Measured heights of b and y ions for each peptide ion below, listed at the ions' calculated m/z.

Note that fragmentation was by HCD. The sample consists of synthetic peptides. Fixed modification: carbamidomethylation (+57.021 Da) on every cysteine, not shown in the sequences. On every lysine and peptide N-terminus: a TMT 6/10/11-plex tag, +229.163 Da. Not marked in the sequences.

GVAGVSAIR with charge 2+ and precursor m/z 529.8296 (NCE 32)
175.119  100 "y1" / 287.192  7 "b1" / 288.203  3 "y2" / 386.260  12 "b2" / 446.272  4 "y4" / 457.297  8 "b3" / 514.319  15 "b4" / 602.362  7 "y6"
613.387  15 "b5" / 673.399  17 "y7" / 700.419  23 "b6" / 771.456  55 "b7" / 772.468  20 "y8" / 884.540  28 "b8"

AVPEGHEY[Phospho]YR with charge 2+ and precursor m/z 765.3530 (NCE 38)
175.119  21 "y1" / 301.207  100 "b1" / 338.182  4 "y2" / 400.276  86 "b2" / 410.729  11 "b6 2+" / 452.671  2 "y6 2+" / 475.251  17 "b7 2+" / 497.328  2 "b3"
565.719  10 "y8 2+" / 581.212  13 "y3" / 596.766  17 "b8 2+" / 615.253  2 "y9 2+" / 626.371  11 "b4" / 678.297  3 "b9 2+" / 683.393  9 "b5" / 710.255  5 "y4"
820.451  5 "b6" / 847.313  5 "y5" / 904.335  21 "y6" / 949.494  5 "b7" / 1130.430  51 "y8" / 1192.524  1 "b8" / 1229.499  8 "y9" / 1355.587  4 "b9"

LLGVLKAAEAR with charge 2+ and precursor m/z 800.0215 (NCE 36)
175.119  25 "y1" / 246.156  62 "y2" / 343.254  68 "b1" / 456.338  39 "b2" / 513.360  22 "b3" / 517.273  17 "y5" / 612.428  17 "b4" / 612.926  8 "b8 2+"
628.898  13 "y10 2+" / 677.447  22 "b9 2+" / 712.966  16 "b10 2+" / 725.512  9 "b5" / 874.531  13 "y6" / 987.615  35 "y7" / 1082.770  19 "b6" / 1086.683  15 "y8"
1143.705  90 "y9" / 1153.807  13 "b7" / 1224.844  11 "b8" / 1256.789  100 "y10" / 1353.887  55 "b9"

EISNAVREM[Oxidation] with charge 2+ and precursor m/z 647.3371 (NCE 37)
166.053  9 "y1" / 295.096  2 "y2" / 359.213  49 "b1" / 451.197  2 "y3" / 472.297  24 "b2" / 500.293  45 "b7 2+" / 559.329  17 "b3" / 564.814  18 "b8 2+"
673.372  61 "b4" / 735.345  3 "y6" / 744.409  100 "b5" / 822.377  6 "y7" / 843.477  43 "b6" / 935.461  9 "y8"

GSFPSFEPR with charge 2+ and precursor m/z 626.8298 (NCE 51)
175.119  100 "y1" / 272.172  91 "y2" / 287.192  28 "b1" / 318.161  2 "y5 2+" / 374.224  68 "b2" / 521.292  67 "b3" / 618.345  5 "b4" / 635.315  1 "y5"
705.377  13 "b5" / 732.367  3 "y6"

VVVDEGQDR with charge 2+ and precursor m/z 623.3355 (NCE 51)
175.119  100 "y1" / 290.146  8 "y2" / 329.239  75 "b1" / 418.204  3 "y3" / 428.307  46 "b2" / 475.226  23 "y4" / 527.375  13 "b3" / 604.269  24 "y5"
642.402  33 "b4" / 719.295  3 "y6" / 771.445  3 "b5" / 818.364  1 "y7" / 917.432  2 "y8"

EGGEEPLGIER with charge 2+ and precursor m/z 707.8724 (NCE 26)
175.119  64 "y1" / 304.162  5 "y2" / 359.213  39 "b1" / 416.234  7 "b2" / 417.246  2 "y3" / 473.256  5 "b3" / 474.267  10 "y4" / 602.298  32 "b4"
684.404  89 "y6" / 731.341  100 "b5" / 813.446  25 "y7" / 828.394  3 "b6" / 941.478  18 "b7" / 942.489  7 "y8" / 998.499  27 "b8" / 999.511  13 "y9"
1056.532  34 "y10" / 1111.583  17 "b9" / 1240.626  40 "b10"

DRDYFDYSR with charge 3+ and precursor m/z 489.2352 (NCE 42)
175.119  67 "y1" / 251.153  20 "b2 2+" / 262.151  19 "y2" / 308.666  52 "b3 2+" / 345.197  21 "b1" / 390.198  11 "b4 2+" / 425.214  100 "y3" / 463.732  10 "b5 2+"
501.298  3 "b2" / 521.246  92 "b6 2+" / 540.241  49 "y4" / 561.254  8 "y8 2+" / 602.777  3 "b7 2+" / 616.325  3 "b3" / 646.293  5 "b8 2+" / 687.310  28 "y5"
779.389  2 "b4" / 850.373  15 "y6" / 926.457  2 "b5" / 965.400  8 "y7" / 1041.484  5 "b6"

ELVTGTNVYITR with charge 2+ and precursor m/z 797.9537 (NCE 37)
175.119  43 "y1" / 276.167  11 "y2" / 359.213  100 "b1" / 389.251  9 "y3" / 472.297  74 "b2" / 552.314  11 "y4" / 571.365  52 "b3" / 651.382  7 "y5"
672.413  19 "b4" / 729.434  12 "b5" / 765.425  7 "y6" / 830.482  15 "b6" / 866.473  5 "y7" / 923.495  20 "y8" / 944.525  44 "b7" / 1024.542  37 "y9"
1043.593  24 "b8" / 1123.611  26 "y10" / 1206.657  12 "b9" / 1236.695  32 "y11" / 1319.741  2 "b10" / 1420.788  7 "b11"